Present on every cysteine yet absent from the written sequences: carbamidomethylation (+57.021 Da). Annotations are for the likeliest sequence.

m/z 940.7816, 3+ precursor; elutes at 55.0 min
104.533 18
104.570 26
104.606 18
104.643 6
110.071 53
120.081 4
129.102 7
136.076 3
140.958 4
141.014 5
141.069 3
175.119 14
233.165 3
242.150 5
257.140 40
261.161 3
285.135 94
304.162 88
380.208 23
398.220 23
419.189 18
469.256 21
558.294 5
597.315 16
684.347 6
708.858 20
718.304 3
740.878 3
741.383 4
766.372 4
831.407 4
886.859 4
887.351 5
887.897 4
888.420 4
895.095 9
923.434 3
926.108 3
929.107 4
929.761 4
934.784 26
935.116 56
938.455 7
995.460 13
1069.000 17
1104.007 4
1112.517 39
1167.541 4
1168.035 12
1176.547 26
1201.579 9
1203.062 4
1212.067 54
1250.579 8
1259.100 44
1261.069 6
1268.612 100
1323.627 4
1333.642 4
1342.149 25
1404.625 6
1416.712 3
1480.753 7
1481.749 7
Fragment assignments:
175.119  y1
304.162  y2
419.189  y3
718.304  y6
558.294  y9++
1416.712  y12
708.858  y12++
766.372  y13++
938.455  y16++
995.460  y17++
1069.000  y18++
1112.517  y19++
1176.547  y20++
1212.067  y21++
1268.612  y22++
1342.149  y23++
895.095  y23+++
285.135  b2
398.220  b3
469.256  b4
597.315  b5
684.347  b6
831.407  b7
1404.625  b12
1201.579  b21++
1259.100  b22++
1323.627  b23++
1104.007  y19-NH3++
1167.541  y20-H2O++
1168.035  y20-NH3++
1203.062  y21-H2O++
1333.642  y23-NH3++
380.208  b3-H2O
1250.579  b22-NH3++
257.140  a2
934.784  prec-H2O+++
935.116  prec-NH3+++
233.165  int(FL-CO)
261.161  int(FL)
110.071  imm H
120.081  imm F
Likeliest peptide: HFLAQSFNTNEDTAEKLRSPDDER [high]
Modified residues: none
Elemental formula: C119H182N36O44
Monoisotopic mass: 2819.3111 Da
Precursor mass error: +4.2 ppm
Bond coverage: 15 of 23
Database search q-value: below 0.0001

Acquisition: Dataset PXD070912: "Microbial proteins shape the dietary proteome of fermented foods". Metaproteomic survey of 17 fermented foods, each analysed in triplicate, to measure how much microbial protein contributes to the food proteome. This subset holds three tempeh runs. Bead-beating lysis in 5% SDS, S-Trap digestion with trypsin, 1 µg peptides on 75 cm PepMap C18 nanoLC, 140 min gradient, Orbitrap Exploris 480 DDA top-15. The sample: material: tempeh; extract: SDS lysate, S-Trap tryptic peptides. Protein digestion was performed with trypsin. Instrument and fragmentation method: Orbitrap Exploris 480, HCD.